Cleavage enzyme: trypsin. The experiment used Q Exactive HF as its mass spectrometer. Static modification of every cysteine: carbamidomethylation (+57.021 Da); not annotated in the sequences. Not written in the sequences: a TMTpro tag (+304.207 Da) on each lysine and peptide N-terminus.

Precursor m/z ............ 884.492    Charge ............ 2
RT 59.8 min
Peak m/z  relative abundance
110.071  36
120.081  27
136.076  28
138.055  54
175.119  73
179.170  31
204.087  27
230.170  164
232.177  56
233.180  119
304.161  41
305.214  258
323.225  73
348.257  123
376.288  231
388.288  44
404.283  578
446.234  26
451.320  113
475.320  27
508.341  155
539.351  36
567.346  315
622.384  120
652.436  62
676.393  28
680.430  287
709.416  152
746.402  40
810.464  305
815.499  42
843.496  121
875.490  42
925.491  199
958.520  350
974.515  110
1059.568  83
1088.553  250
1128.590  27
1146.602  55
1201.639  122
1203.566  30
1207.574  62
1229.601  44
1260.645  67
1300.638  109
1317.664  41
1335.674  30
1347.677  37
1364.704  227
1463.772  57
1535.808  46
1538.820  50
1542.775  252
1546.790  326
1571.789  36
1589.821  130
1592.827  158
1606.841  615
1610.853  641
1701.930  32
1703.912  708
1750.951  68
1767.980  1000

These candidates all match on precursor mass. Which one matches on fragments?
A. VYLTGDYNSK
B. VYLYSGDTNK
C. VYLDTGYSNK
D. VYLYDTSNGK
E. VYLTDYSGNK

The peptide is VYLYDTSNGK (D). Ion types: b and y; matched: 8 for A, 10 for B, 8 for C, 18 for D and 12 for E.

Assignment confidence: 99%
Peaks accounted for: imm Y 136.076, cleaved tag 305.214, a1 376.288, b1 404.283, y1 451.320, y2 508.341, a2 539.351, b2 567.346, y3 622.384, a3 652.436, b3 680.430, y4 709.416, y5 810.464, a4 815.499, b4 843.496, p-H2O²⁺ 875.490, y6 925.491, b5 958.520, b6 1059.568, y7 1088.553, b7-H2O 1128.590, b7 1146.602, y8 1201.639, b8 1260.645, b9-NH3 1300.638, b9 1317.664, y9-NH3 1347.677, y9 1364.704, p 1767.980